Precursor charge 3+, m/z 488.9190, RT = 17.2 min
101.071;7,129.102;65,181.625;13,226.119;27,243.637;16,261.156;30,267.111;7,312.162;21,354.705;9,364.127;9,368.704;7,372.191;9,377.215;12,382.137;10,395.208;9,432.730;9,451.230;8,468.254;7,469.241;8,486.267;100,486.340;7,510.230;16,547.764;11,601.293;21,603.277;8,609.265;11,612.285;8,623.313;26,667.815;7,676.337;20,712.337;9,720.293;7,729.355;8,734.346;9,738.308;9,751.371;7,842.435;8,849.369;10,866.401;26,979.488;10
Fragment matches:
imm(Q): 101.071
y1-H2O: 129.102
internal-PQ: 226.119
y4²⁺: 243.637
y2: 261.156
internal-EH: 267.111
b5²⁺: 312.162
internal-EHD-H2O: 364.127
b6²⁺: 368.704
y3-NH3: 372.191
internal-EHD: 382.137
b7²⁺: 432.730
y4-H2O: 468.254
y4-NH3: 469.241
y4: 486.267
internal-KEHD: 510.230
y9²⁺: 547.764
y5: 601.293
y10-H2O²⁺: 603.277
y10²⁺: 612.285
b5: 623.313
y11-NH3²⁺: 667.815
y11²⁺: 676.337
y6-NH3: 712.337
y6: 729.355
y7: 842.435
b8: 979.488
Best candidate: IKEHDLQDPQNK (99%)
Mods: none
Chemical formula: C62H101N19O22
Intensity explained: 78%
Neutral mass: 1463.735 Da

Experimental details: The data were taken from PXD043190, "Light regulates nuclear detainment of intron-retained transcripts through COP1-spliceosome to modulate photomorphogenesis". Sample from Arabidopsis thaliana. Conditions of this sample: genotype: DCS1 overexpression (YFP tag); treatment: immunoprecipitation bait DCS1 (YFP tag). Digestion enzyme: trypsin. Fragmentation: HCD; instrument: Orbitrap Fusion.